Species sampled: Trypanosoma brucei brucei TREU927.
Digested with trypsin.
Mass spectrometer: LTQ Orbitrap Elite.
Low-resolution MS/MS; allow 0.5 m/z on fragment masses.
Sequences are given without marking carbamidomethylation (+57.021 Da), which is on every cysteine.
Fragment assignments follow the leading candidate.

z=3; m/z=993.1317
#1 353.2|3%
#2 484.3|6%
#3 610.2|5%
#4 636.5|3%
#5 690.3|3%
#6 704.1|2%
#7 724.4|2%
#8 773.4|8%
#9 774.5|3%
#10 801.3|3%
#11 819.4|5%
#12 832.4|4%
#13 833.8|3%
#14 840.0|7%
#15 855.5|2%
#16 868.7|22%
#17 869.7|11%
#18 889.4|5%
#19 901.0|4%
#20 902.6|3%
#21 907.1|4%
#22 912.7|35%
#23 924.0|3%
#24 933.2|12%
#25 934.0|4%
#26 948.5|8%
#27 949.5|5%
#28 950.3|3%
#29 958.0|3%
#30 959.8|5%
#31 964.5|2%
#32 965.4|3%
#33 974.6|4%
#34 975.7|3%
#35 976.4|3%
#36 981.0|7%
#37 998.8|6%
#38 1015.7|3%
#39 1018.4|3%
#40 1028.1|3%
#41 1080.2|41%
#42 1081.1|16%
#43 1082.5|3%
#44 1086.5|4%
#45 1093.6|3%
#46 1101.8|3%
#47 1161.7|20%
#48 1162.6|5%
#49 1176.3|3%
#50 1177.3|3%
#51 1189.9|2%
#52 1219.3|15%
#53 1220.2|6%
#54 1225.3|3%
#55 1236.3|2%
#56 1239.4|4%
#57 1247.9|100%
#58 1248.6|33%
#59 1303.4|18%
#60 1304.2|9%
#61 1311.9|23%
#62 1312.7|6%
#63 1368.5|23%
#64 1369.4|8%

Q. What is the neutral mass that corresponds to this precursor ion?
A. 2976.373 Da = 3 × (m/z − 1.00728).

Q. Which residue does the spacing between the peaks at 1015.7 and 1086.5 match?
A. A gap of 70.8 fits alanine (A), residue mass 71.0.

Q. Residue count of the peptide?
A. It has 26 residues.

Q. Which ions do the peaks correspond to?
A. 484.3 -> b4; 636.5 -> y6; 773.4 -> y7; 774.5 -> y7 13C; 819.4 -> b7; 840.0 -> y15^2; 868.7 -> y16^2; 902.6 -> y8; 912.7 -> y24^3; 933.2 -> y17^2; 964.5 -> b8-H2O; 965.4 -> b8-NH3; 1015.7 -> y9; 1080.2 -> y19^2; 1086.5 -> y10; 1161.7 -> y20^2; 1219.3 -> y21^2; 1247.9 -> y22^2; 1311.9 -> y23^2; 1368.5 -> y24^2

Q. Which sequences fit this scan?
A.
1) LELQGDYYMEGGMFQEALEHYGVVAK 0.99

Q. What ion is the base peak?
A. m/z 1247.9 is assigned as y22^2, that is, the last 22 residues (GDYYMEGGMFQEALEHYGVVAK), charge 2+.

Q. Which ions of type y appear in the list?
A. y6, y7, y8, y9, y10, y15, y16, y17, y19, y20, y21, y22, y23 and y24.

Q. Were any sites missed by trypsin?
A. The peptide contains none.